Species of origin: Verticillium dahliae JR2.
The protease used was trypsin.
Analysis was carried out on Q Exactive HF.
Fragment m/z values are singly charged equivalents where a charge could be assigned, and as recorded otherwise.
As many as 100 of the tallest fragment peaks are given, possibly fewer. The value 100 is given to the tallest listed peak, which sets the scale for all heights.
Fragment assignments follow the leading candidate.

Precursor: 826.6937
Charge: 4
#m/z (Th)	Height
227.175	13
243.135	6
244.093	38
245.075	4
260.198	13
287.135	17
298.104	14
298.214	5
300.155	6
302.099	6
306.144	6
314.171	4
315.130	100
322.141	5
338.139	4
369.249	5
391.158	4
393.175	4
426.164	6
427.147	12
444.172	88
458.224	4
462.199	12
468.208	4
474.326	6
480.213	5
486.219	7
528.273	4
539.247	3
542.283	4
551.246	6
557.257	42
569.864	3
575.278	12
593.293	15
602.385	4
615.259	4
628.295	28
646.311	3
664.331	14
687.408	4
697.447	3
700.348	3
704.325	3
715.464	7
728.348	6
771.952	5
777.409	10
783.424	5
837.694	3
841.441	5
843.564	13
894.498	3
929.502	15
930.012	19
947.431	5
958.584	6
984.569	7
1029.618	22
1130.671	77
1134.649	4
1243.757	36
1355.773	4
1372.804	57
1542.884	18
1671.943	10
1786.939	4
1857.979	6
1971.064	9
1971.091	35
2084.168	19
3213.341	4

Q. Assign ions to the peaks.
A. 315.13 (b3), 444.17 (b4), 1130.67 (y10), 1372.80 (y12), 557.26 (b5), 244.09 (b2), 1243.76 (y11), 1971.09 (y18), 628.30 (b6), 1029.62 (y9), 2084.17 (y19), 1542.88 (y14), 287.14 (a3), 929.50 (y17 2+), 298.10 (b3-NH3), 260.20 (y2), 843.56 (y7), 227.18 (int. LI), 427.15 (b4-NH3), 1671.94 (y15), 715.46 (y6), 958.58 (y8), 243.14 (int. EL), 474.33 (y4), 426.16 (b4-H2O), 302.10 (int. DEG), 300.16 (int. LAD), 306.14 (int. YAA), 298.21 (int. ALI), 369.25 (int. AALI), 771.95 (y14 2+), 393.18 (int. SYAA), 314.17 (int. AEL), 1355.77 (y12-NH3), 1134.65 (y21 2+), 602.39 (y5), 245.08 (int. DE), 697.45 (y6-H2O), 539.25 (b5-H2O)

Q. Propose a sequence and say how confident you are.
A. [Acetyl]-SNAELASSYAALILADEGIEITADKLQTLIK - near certain

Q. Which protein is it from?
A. Large ribosomal subunit protein P1 (BJF96_g2626, A0A2J8FS10), residues 2 to 32.

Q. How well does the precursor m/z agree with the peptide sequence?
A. Against the calculated m/z of 826.6947, the error is -1.2 ppm.

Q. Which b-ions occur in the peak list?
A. b2, b3, b4, b5 and b6.

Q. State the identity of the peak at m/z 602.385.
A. m/z 602.385 is identified as y5, representing the last 5 residues (QTLIK), charge 1+.